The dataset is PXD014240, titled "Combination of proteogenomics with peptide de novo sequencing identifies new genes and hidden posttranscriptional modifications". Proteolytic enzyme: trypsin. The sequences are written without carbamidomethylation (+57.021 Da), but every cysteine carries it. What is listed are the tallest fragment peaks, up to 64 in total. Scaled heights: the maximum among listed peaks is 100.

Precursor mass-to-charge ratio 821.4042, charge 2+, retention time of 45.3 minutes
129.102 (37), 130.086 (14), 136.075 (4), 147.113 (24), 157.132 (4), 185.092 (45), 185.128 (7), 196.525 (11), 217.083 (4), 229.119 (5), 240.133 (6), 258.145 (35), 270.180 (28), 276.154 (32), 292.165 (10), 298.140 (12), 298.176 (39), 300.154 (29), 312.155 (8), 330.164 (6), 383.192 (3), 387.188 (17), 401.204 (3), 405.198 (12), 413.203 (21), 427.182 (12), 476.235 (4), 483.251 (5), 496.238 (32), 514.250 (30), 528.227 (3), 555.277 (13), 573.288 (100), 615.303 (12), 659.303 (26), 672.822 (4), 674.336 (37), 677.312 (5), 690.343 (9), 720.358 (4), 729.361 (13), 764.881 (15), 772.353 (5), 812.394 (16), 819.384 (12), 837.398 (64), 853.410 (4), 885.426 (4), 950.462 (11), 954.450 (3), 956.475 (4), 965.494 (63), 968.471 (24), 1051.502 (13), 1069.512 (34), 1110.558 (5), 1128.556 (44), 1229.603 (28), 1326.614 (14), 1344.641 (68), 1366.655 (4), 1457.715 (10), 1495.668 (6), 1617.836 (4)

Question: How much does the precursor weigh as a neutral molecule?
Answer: Result 1640.794 Da; calc: (m/z − 1.00728) × 2.

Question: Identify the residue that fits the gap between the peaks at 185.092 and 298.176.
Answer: The spacing comes out at 113.084. That corresponds to leucine or isoleucine (L/I), residue mass 113.084.

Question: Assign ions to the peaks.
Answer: 147.113: y1, 276.154: y2, 405.198: y3, 476.235: y4, 573.288: y5, 674.336: y6, 837.398: y7, 965.494: y8, 483.251: y8^2, 1128.556: y9, 1229.603: y10, 615.303: y10^2, 1344.641: y11, 672.822: y11^2, 1457.715: y12, 729.361: y12^2, 764.881: y13^2, 185.092: b2, 298.176: b3, 413.203: b4, 514.250: b5, 677.312: b6, 968.471: b8, 1069.512: b9, 1366.655: b12, 129.102: y1-H2O, 130.086: y1-NH3, 258.145: y2-H2O, 387.188: y3-H2O, 555.277: y5-H2O, 819.384: y7-H2O, 1326.614: y11-H2O, 720.358: y12-H2O^2, 496.238: b5-H2O, 659.303: b6-H2O, 950.462: b8-H2O, 1051.502: b9-H2O, 270.180: a3, 812.394: precursor-H2O^2, 157.132: internal AL-CO, 185.128: internal AL, 217.083: internal DT, 229.119: internal LD, 292.165: internal YK, 298.140: internal PAE, 300.154: internal ALD, 312.155: internal LDT-H2O, 330.164: internal LDT, 401.204: internal ALDT, 427.182: internal PAEE, 136.075: immonium Y

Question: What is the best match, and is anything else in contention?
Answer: [+42.0106]-AALDTYKYTPAEEK (prob. 0.99)